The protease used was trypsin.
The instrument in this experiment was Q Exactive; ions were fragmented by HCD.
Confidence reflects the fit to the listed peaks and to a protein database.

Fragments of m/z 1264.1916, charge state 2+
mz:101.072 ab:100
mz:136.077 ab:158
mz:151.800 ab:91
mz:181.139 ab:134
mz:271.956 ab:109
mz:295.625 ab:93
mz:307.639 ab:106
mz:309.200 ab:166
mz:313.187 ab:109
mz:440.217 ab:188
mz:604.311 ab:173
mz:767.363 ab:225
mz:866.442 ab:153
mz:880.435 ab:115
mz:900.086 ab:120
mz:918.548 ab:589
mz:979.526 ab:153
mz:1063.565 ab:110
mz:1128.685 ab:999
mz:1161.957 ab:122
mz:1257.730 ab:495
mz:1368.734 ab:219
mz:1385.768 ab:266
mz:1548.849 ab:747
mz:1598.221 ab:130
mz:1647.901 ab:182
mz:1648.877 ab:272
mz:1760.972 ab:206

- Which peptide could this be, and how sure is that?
  LAQQYYLVYQEPIPTAQLVQR(+6)
Reliability: 0.99

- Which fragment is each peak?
  1128.685 y10 | 1548.849 y13 | 918.548 y8 | 1257.730 y11 | 1385.768 y12 | 767.363 b6 | 440.217 int(YYL) | 1647.901 y14 | 604.311 b5 | 309.200 y2 | 136.077 imm(Y) | 979.526 b8 | 181.139 y1 | 313.187 b3 | 101.072 imm(Q)

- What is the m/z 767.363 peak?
  Assignment for m/z 767.363: b6, i.e. the first 6 residues (LAQQYY), charge 1+.

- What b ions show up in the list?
  b3, b5, b6 and b8.